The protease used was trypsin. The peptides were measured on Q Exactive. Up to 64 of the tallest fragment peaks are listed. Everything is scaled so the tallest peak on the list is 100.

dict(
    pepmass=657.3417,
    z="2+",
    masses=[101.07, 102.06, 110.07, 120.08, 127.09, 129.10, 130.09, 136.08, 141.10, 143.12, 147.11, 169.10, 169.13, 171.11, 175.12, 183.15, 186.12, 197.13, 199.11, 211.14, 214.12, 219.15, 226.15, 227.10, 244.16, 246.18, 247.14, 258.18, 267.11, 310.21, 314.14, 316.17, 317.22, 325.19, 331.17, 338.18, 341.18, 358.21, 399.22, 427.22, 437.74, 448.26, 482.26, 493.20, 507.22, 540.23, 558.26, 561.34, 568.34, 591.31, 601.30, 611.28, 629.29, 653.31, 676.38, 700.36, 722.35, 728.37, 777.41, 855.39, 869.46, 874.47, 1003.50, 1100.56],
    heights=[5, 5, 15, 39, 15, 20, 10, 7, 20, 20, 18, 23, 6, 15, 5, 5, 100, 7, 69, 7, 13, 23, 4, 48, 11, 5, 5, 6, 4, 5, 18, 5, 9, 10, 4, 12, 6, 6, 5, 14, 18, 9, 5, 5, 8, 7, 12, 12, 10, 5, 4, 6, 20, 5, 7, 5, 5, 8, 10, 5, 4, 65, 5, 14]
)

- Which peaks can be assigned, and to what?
  imm. E (102.06), y1-H2O (129.10), y1-NH3 (130.09), y1 (147.11), a2 (186.12), b2 (214.12), y2 (246.18), int PTD (314.14), int LMA (316.17), y3 (317.22), int PTDL (427.22), y8^2 (437.74), y4 (448.26), int PEPTD (540.23), int PTDLM (558.26), y5 (561.34), y11-H2O^2 (591.31), int PTDLMA (629.29), int PEPTDL (653.31), y6 (676.38), y7 (777.41), y8 (874.47), y9 (1003.50), y10 (1100.56)

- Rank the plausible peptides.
  NVPEPTDLMAVK (very strong)

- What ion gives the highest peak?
  m/z 186.12 is assigned as a2, that is, the first 2 residues (NV), charge 1+, minus CO.

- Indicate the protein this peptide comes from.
  Carbamoyl phosphate synthase arginine-specific large chain, mitochondrial (arg-3, Q7SH52), residues 954 to 965.

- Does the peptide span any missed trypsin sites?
  Missed cleavages: none.